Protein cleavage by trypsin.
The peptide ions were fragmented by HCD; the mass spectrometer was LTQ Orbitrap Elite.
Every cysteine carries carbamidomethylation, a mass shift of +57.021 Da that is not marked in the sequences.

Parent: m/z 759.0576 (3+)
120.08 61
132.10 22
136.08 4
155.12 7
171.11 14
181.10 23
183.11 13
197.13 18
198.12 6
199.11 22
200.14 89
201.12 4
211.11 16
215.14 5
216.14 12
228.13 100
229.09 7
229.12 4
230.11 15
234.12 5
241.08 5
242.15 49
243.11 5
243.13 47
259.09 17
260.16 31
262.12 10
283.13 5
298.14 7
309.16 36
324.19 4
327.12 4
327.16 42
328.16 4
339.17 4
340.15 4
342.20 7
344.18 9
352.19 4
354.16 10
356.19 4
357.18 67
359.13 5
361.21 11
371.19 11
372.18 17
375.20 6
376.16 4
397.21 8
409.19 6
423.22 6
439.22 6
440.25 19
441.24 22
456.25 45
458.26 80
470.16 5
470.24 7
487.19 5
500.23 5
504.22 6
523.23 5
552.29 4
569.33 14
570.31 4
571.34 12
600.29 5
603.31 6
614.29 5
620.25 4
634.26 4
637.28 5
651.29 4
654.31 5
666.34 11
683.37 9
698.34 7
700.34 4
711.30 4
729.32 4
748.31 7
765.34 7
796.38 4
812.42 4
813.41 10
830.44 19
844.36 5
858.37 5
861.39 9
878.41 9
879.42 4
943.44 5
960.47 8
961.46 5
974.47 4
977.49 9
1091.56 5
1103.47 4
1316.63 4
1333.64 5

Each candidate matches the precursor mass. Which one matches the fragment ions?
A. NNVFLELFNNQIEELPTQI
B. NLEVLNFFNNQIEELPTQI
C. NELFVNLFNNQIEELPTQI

Answer: B

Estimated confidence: very strong
Fragment matches: 132.10 = y1, 260.16 = y2, 361.21 = y3, 458.26 = y4, 571.34 = y5, 228.13 = b2, 357.18 = b3, 456.25 = b4, 569.33 = b5, 683.37 = b6, 830.44 = b7, 977.49 = b8, 1091.56 = b9, 1333.64 = b11, 242.15 = y2-H2O, 243.13 = y2-NH3, 344.18 = y3-NH3, 440.25 = y4-H2O, 441.24 = y4-NH3, 211.11 = b2-NH3, 339.17 = b3-H2O, 340.15 = b3-NH3, 439.22 = b4-NH3, 666.34 = b6-NH3, 812.42 = b7-H2O, 813.41 = b7-NH3, 960.47 = b8-NH3, 1316.63 = b11-NH3, 200.14 = a2, 171.11 = int. PT-CO, 181.10 = int. PT-H2O, 199.11 = int. PT, 201.12 = int. EV-CO, 229.09 = int. NN, 229.12 = int. EV, 230.11 = int. TQ, 234.12 = int. NF-CO, 241.08 = int. EE-H2O, 243.11 = int. NQ, 259.09 = int. EE, 262.12 = int. NF, 309.16 = int. PTQ-H2O, 327.16 = int. PTQ, 354.16 = int. IEE-H2O, 356.19 = int. NQI, 371.19 = int. QIE, 372.18 = int. IEE, 375.20 = int. LNF, 376.16 = int. FNN, 409.19 = int. NFF, 500.23 = int. QIEE, 504.22 = int. FNNQ, 523.23 = int. NFFN, 120.08 = F immonium